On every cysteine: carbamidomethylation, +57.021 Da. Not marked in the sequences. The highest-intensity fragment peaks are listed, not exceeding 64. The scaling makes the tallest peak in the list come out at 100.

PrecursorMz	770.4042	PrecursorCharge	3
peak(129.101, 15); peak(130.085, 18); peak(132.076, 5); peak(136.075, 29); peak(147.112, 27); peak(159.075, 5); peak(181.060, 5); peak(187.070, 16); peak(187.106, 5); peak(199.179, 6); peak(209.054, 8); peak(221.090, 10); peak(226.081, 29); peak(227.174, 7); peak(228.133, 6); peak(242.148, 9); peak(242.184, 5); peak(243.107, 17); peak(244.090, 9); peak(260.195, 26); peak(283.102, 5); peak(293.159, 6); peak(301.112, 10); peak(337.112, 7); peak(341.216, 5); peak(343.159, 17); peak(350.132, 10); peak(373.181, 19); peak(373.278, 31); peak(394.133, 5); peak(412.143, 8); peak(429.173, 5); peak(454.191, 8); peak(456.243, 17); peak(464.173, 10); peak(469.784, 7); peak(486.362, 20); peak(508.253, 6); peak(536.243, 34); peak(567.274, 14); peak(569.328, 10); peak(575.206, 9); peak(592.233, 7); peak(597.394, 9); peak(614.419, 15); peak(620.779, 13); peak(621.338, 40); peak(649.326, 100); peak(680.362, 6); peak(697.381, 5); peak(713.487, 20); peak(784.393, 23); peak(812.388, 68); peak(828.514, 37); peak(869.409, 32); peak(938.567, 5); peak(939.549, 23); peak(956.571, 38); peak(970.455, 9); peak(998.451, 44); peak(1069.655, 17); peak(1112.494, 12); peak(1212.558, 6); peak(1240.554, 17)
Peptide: RSEYIYGENQLQDVQILLK
Confidence: confident, 99%
Elemental formula: C103H165N27O33
Monoisotopic mass: 2308.2063 Da
From protein: UBX domain-containing protein 2B (UBXN2B, Q14CS0)
Residues: 129-147
Taxon: Homo sapiens
Interpreted peaks:
m/z 147.112: y1
m/z 260.195: y2
m/z 373.278: y3
m/z 486.362: y4
m/z 614.419: y5
m/z 713.487: y6
m/z 828.514: y7
m/z 956.571: y8
m/z 1069.655: y9
m/z 373.181: b3
m/z 536.243: b4
m/z 649.326: b5
m/z 812.388: b6
m/z 869.409: b7
m/z 998.451: b8
m/z 1112.494: b9
m/z 1240.554: b10
m/z 620.779: b10++
m/z 129.101: y1-H2O
m/z 130.085: y1-NH3
m/z 242.184: y2-H2O
m/z 597.394: y5-NH3
m/z 938.567: y8-H2O
m/z 939.549: y8-NH3
m/z 469.784: y8-H2O++
m/z 784.393: a6
m/z 970.455: a8
m/z 1212.558: a10
m/z 159.075: int. GE-CO
m/z 187.070: int. GE
m/z 199.179: int. IL-CO
m/z 221.090: int. YG
m/z 226.081: int. EN-H2O
m/z 227.174: int. IL
m/z 228.133: int. VQ
m/z 242.148: int. QL
m/z 243.107: int. NQ
m/z 244.090: int. EN
m/z 283.102: int. GEN-H2O
m/z 301.112: int. GEN
m/z 341.216: int. VQI
m/z 343.159: int. QDV
m/z 350.132: int. YGE
m/z 429.173: int. GENQ
m/z 456.243: int. LQDV
m/z 464.173: int. YGEN
m/z 136.075: immonium Y

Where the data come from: Species: Homo sapiens. Protease used: trypsin. Fragment ions were generated by HCD.